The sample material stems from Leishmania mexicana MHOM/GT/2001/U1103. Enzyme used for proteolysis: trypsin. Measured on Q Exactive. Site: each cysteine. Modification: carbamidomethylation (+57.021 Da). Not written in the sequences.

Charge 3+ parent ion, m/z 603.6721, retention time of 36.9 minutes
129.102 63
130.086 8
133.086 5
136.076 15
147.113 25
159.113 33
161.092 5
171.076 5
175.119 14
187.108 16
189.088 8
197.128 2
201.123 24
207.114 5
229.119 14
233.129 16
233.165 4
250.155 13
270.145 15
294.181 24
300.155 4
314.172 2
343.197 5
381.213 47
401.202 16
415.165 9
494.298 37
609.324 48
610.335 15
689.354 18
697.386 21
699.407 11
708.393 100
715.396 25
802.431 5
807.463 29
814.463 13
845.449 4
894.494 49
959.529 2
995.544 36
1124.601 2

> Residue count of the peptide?
17 residues in total.

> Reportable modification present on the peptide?
Yes; deamidation on N13.

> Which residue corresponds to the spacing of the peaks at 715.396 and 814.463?
The residue mass of valine (V) is 99.068, which matches the gap of 99.067.

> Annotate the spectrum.
y1 (147.113); y2 (294.181); y3 (381.213); y4 (494.298); y5 (609.324); y6 (708.393); y7 (807.463); y8 (894.494); y9 (995.544); b3 (343.197); b7 (715.396); b8 (814.463); y1-H2O (129.102); y1-NH3 (130.086); b7-H2O (697.386); internal SV-CO (159.113); internal TS-CO (161.092); internal TS-H2O (171.076); internal SV (187.108); internal TS (189.088); internal VT (201.123); internal DL (229.119); internal DLA (300.155); internal VVN(+0.98) (314.172); internal DLAT (401.202)

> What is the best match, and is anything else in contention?
  VKDLATSVTSVVN(+0.98)ISFK (99%)

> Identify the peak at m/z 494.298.
That peak, m/z 494.298, is y4: the last 4 residues (ISFK), charge 1+.

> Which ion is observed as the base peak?
m/z 708.393: y6, the last 6 residues (VNISFK), charge 1+.

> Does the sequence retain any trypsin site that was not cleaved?
1 missed: after K2.

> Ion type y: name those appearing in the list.
y1, y2, y3, y4, y5, y6, y7, y8 and y9.